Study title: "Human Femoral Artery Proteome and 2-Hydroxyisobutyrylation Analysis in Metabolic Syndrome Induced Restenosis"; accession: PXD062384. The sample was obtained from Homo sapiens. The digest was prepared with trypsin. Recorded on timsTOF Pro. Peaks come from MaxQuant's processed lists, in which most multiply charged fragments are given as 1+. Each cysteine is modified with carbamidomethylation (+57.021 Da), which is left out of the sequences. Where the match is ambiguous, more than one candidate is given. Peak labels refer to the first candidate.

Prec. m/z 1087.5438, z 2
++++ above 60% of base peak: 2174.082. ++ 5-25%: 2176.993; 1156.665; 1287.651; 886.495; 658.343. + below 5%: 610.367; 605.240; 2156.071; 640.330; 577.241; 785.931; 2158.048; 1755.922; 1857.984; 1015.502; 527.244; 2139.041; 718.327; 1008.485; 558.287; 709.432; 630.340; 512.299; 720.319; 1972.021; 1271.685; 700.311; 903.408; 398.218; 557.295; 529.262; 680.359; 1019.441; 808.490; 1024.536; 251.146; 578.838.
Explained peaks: y3 +HNK = 398.218 | y5 +VL = 610.367 | y6 +V = 709.432 | y7 +V = 808.490 | y10 +PHN = 1156.665 | y10++ = 578.838 | y11 +D = 1271.685 | y15 = 1755.922 | y17 +DT = 1972.021 | b5 = 605.240 | b6 +L = 718.327 | b8 +NA = 903.408 | b6-H2O = 700.311 | prec = 2174.082
Putative IDs:
1. AMDTWLNADPHNVVVLHNK (almost certain, 99%)
Calculated monoisotopic mass: 2173.0739 Da
Matched intensity: 61%
Protein: Tensin-1 (TNS1, Q9HBL0)
Protein positions: 221-239
Measured neutral mass: 2173.073 Da
Order taken from the database: A1-M2, D3-T4, N7-A8, P10-N12, V15-L16, H17-K19